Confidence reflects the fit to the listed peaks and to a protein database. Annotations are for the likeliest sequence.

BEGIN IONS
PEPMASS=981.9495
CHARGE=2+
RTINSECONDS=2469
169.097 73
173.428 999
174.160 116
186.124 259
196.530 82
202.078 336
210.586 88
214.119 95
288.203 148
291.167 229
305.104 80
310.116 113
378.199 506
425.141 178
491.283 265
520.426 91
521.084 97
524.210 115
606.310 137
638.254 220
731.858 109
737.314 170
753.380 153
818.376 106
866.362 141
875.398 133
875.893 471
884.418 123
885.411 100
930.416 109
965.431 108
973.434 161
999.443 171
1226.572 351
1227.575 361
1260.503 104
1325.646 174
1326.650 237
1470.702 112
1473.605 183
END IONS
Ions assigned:
291.167: y3
378.199: y4
491.283: y5
606.310: y6
753.380: y7
884.418: y8
999.443: y9
1226.572: y11
1325.646: y12
731.858: y13++
875.398: y16++
214.119: b2
638.254: b6
186.124: a2
973.434: parent-NH3++
310.116: internal-GDH
425.141: internal-DGDH
1227.575: y11 iso1
1326.650: y12 iso1
Ranked matches:
  NVDGDHVNLDMFDISGSK (confidence 0.99)
Calculated mass: 1961.8789 Da
Precursor mass error: +2.8 ppm
Explained intensity: 51%
Bonds covered: 11 of 17
From protein: Calcium-transporting ATPase (atp2a1l, A0A1S3NFL1)
Protein positions: 371-388
Species: Salmo salar
Order not shown by the fragments: N1-V2, D3-D5, N8-L9, G16-K18

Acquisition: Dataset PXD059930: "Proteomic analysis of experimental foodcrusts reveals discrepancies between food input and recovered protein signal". Salmon, beef fat and beetroot were mixed in 20% steps (21 mixtures), cooked repeatedly in ceramic vessels and the charred foodcrust was sampled after the 1st, 5th and 9th cooking and after 52 days of burial. Proteomics tested how well the recovered proteins reflect the food input. This deposit holds a few food reference runs and a foodcrust run. The enzyme used for digestion was trypsin. MS/MS on Orbitrap Fusion, fragmentation by HCD.